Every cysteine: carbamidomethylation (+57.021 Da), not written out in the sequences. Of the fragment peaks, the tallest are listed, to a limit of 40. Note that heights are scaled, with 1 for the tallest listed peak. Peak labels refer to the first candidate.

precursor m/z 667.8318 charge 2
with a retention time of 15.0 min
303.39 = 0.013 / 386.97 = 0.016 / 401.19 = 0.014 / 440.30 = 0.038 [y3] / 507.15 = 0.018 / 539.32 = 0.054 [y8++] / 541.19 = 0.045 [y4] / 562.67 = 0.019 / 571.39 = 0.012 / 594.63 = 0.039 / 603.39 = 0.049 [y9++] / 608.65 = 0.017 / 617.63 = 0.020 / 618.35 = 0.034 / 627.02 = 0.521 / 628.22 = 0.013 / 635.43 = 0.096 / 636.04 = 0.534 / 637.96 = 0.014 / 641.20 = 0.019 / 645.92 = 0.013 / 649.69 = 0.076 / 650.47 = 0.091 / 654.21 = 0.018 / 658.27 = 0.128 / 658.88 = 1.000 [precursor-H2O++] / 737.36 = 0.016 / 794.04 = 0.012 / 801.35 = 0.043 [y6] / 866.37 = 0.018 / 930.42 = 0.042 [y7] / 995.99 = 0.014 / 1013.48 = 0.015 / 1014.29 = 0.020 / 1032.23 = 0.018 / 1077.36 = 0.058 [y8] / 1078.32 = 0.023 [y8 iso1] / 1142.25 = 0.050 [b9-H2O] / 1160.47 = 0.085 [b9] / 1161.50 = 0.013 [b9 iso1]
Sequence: EQFEM[+15.9949]LTHKR
Certainty: 99%
Formula: C57H91N17O18S
Monoisotopic mass: 1333.6449 Da
Share of listed intensity explained: 45%
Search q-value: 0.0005
Species: Trichococcus patagoniensis
Precursor neutral mass: 1333.649 Da
Stretches of unproven order: M5-L6, H8-K9

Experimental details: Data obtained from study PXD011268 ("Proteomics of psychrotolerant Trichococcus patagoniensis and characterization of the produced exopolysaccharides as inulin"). Material from Trichococcus patagoniensis was analysed. Sample conditions: strain: DSM 18806T; material: cells; treatment: growth at 30 °C; extract: French press lysate, in-gel tryptic digest; fraction: gel slice d. Proteolysis: trypsin. Instrument: LTQ Orbitrap; fragmentation: CID. Fragments were measured at unit resolution, so match them within 0.5 m/z.